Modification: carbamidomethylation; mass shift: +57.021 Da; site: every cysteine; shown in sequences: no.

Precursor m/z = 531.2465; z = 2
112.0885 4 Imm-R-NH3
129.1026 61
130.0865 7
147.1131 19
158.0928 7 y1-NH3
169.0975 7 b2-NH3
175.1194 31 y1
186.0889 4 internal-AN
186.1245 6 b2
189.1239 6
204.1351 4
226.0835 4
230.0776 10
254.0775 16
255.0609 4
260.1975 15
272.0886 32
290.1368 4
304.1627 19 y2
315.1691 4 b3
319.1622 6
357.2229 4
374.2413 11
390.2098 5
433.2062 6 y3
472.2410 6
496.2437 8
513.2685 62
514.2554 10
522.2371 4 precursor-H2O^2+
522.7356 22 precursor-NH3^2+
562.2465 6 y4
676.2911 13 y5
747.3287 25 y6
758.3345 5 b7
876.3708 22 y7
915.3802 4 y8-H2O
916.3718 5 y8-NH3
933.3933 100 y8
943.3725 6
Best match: KGEANEEER (high)
Modifications: none; Molecular formula: C41H68N14O19; Monoisotopic mass: 1060.4785 Da; Share of listed intensity explained: 50%; From protein: 60S ribosomal protein L13 (RpL13, Q5UAS6); Species: Bombyx mori; Precursor neutral mass: 1060.478 Da; Specificity: one end was not made by the enzyme; Order taken from the database: none

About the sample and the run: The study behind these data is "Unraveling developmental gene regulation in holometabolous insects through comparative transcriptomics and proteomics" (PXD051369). Derived from Bombyx mori. The digesting enzyme was trypsin. Spectra from Orbitrap Exploris 480, fragmentation method HCD.